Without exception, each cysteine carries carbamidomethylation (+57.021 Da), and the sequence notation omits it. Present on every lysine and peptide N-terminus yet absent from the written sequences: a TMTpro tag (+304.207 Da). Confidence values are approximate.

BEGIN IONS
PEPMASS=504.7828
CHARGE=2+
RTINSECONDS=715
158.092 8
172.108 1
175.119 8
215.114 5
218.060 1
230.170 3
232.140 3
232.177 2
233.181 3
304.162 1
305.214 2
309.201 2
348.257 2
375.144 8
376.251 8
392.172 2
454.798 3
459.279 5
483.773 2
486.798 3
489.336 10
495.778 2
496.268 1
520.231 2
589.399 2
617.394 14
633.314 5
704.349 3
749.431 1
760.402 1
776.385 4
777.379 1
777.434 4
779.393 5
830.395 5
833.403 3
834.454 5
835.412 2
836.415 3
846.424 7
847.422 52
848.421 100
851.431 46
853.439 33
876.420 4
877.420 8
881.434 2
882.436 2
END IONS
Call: ALGAGCR (0.60) or ALGACGR (0.25)
The peaks leave doubt about the order of one residue pair.
Fragment annotation for the first candidate:
- y1-NH3, 158.092
- y1, 175.119
- cleaved tag, 305.214
- a1, 348.257
- y3-NH3, 375.144
- b1, 376.251
- y3, 392.172
- b2, 489.336
- precursor-H2O²⁺, 495.778
- precursor-NH3²⁺, 496.268
- y5, 520.231
- a4, 589.399
- b4, 617.394
- y6, 633.314
- b6, 834.454

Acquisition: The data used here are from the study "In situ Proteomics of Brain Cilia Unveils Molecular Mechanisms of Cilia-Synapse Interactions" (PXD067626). Sample origin: Mus musculus. Sample conditions: extract: streptavidin-enriched biotinylated proteins; fraction: fraction 8. The protein sample was treated with trypsin for digestion. Tandem mass spectra were obtained by HCD.